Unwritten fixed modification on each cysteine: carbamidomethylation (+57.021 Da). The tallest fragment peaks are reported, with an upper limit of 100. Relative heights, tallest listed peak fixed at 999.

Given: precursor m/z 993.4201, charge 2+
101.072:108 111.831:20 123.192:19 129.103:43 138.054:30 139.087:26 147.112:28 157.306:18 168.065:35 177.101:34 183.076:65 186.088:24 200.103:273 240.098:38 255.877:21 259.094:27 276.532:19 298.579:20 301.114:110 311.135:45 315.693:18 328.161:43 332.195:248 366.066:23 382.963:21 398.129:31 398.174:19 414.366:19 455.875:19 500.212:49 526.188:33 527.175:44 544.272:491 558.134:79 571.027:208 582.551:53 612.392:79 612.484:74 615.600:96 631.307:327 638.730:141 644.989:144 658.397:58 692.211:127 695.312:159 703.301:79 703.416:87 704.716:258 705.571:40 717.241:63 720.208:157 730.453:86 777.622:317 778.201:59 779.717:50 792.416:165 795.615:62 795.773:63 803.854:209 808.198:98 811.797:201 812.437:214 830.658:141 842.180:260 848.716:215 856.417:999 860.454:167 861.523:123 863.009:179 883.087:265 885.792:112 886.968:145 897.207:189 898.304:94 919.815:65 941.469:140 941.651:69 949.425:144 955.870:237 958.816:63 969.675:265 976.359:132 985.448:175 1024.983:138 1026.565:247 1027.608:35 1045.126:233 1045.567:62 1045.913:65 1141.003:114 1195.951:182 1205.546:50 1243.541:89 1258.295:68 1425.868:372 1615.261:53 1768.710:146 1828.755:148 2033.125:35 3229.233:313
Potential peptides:
* AQQGDGGEEEEPQSPDGQK | 0.99
Modifications: none
Elemental formula: C78H120N24O37
Precursor error: +0.5 ppm
Intensity explained: 26%
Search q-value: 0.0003
Protein: Diacylglycerol kinase (Tb08.5H5.570, Q57UI6)
Taxon: Trypanosoma brucei
Measured neutral mass: 1984.826 Da
Annotation: y8 (856.42); y5 (544.27); y6 (631.31); b2 (200.10); y3 (332.20); y9 (985.45); y17-H2O (1768.71); int. QGD (301.11); immonium Q (101.07); y11 (1243.54); b2-NH3 (183.08); b5 (500.21); b3-NH3 (311.14); b3 (328.16); y1-H2O (129.10); y1 (147.11)

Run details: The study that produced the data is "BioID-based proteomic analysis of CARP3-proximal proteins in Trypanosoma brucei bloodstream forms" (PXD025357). The sample comes from Trypanosoma brucei. Conditions of this sample: material: cells; time: bloodstream form. The enzyme used for digestion was trypsin. The instrument used was Q Exactive. Processing: isotope clusters collapsed and converted to charge 1; other peaks left as measured.